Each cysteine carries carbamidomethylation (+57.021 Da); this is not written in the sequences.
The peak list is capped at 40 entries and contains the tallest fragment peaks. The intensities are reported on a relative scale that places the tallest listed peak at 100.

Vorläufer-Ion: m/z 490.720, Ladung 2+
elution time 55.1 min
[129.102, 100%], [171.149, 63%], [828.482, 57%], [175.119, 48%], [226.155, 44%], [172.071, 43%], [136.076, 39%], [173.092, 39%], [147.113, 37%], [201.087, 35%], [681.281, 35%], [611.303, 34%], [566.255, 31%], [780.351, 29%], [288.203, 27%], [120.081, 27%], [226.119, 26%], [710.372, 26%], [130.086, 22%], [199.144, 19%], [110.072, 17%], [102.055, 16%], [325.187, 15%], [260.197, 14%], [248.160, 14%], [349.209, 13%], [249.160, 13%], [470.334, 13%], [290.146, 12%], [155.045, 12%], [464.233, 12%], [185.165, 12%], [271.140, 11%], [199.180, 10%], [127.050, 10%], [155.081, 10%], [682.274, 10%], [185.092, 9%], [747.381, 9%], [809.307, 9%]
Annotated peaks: y1 = 175.119; y2 = 290.146; y4 = 566.255; y5 = 681.281; y6 = 780.351; b2 = 201.087; a2 = 173.092; Imm-E = 102.055; Imm-F = 120.081
Peptide matches: {"AEVDFEDR": "99%"}
Modifications: none
Elemental formula: C41H61N11O17
Explained intensity: 27%
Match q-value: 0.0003
Observed mass: 979.425 Da
Looks chimeric with: GNVVFDTTK (2+), giving y1 = 147.113; b2 = 172.071; y2 = 248.160; b3 = 271.140; y3 = 349.209; y4 = 464.233; y5 = 611.303; y6 = 710.372

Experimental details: The sample material stems from Dreissena rostriformis bugensis. Recorded for this sample: material: digestive gland. Proteins were subjected to digestion with trypsin. Instrument: Q Exactive HF-X.